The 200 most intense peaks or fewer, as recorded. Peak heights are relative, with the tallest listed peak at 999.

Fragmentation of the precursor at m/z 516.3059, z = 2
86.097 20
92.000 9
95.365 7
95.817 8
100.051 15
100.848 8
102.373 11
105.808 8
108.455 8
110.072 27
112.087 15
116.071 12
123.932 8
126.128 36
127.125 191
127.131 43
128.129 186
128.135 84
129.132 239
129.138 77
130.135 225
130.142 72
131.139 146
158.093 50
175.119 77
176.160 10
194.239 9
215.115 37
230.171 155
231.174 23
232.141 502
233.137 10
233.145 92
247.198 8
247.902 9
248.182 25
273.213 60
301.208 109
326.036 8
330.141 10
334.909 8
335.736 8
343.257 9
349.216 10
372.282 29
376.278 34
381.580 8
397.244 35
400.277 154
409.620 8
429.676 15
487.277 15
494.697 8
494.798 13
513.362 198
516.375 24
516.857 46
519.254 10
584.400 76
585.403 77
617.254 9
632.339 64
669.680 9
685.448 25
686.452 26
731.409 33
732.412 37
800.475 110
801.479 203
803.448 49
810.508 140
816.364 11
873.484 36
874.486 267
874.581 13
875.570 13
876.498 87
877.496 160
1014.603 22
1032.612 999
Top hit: [TMT6plex]-AVLATN[Deamidated]GR [firm, 99%]
Elemental formula: C41[13C]4H79N12[15N]O14 | Precursor error: -0.1 ppm | Share of listed intensity explained: 55% | Residues whose order the peaks leave open: none
What each peak is: L/I immonium at 86.097, R-NH3 immonium at 112.087, reporter at 126.128, reporter at 127.125, reporter at 127.131, reporter at 128.129, reporter at 128.135, reporter at 129.132, reporter at 129.138, reporter at 130.135, reporter at 130.142, reporter at 131.139, y1-NH3 at 158.093, y1 at 175.119, y2-NH3 at 215.115, intact tag at 230.171, intact tag isotope at 231.174, y2 at 232.141, y2 isotope at 233.145, a1 at 273.213, b1 at 301.208, y3-NH3 at 330.141, a2 at 372.282, b2 at 400.277, b3 at 513.362, y5 at 519.254, b4 at 584.400, y6 at 632.339, b5 at 685.448, y7 at 731.409, b6 at 800.475

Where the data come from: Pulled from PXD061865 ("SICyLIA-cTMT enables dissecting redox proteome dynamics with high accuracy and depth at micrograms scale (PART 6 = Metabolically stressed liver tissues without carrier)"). Source organism: Mus musculus. Sample details: strain: C57BL/6J background; material: liver; tmt channels: wild type and ob/ob mouse livers. The proteins were cleaved with trypsin. Measured on Orbitrap Fusion Lumos. The software merged each recognised isotope cluster into one peak at charge 1.